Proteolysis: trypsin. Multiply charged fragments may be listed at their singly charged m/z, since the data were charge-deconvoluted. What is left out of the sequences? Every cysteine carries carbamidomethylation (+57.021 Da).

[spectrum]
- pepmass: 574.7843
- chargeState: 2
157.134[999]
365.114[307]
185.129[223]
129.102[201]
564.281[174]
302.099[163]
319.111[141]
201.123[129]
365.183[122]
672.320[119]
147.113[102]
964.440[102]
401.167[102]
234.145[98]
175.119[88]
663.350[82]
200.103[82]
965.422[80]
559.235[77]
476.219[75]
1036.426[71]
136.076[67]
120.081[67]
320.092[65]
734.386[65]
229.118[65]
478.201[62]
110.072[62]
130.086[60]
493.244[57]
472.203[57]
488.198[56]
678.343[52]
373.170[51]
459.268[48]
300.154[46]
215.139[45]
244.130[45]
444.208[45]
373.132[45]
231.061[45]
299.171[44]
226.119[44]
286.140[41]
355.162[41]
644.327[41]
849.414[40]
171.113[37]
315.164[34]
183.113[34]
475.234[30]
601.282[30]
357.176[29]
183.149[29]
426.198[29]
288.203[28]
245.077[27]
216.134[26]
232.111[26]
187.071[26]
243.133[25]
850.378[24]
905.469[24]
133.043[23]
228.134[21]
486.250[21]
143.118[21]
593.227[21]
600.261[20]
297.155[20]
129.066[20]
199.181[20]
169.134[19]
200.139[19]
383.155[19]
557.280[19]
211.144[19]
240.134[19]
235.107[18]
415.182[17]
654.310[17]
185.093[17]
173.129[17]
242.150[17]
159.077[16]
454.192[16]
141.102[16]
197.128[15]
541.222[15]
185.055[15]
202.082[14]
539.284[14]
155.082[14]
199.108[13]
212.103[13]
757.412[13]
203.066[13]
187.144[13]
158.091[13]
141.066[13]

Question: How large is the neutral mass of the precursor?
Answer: M = (m/z − 1.00728) × 2 = 1147.554 Da.

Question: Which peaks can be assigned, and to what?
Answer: y1 (147.113), y2 (234.145), y3 (365.183), y4 (493.244), y5 (564.281), y6 (663.350), y7 (734.386), y8 (849.414), y9 (964.440), b2 (185.129), b3 (300.154), b4 (415.182), y1-H2O (129.102), y1-NH3 (130.086), y2-H2O (216.134), y4-H2O (475.234), y4-NH3 (476.219), a2 (157.134), int(AVA) (242.150), int(DAV) (286.140), int(VAQ) (299.171), int(DDA) (302.099), int(DAVA) (357.176), int(DDAV) (401.167)

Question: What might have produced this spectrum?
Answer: AIDDAVAQMSK
Reliability: 0.99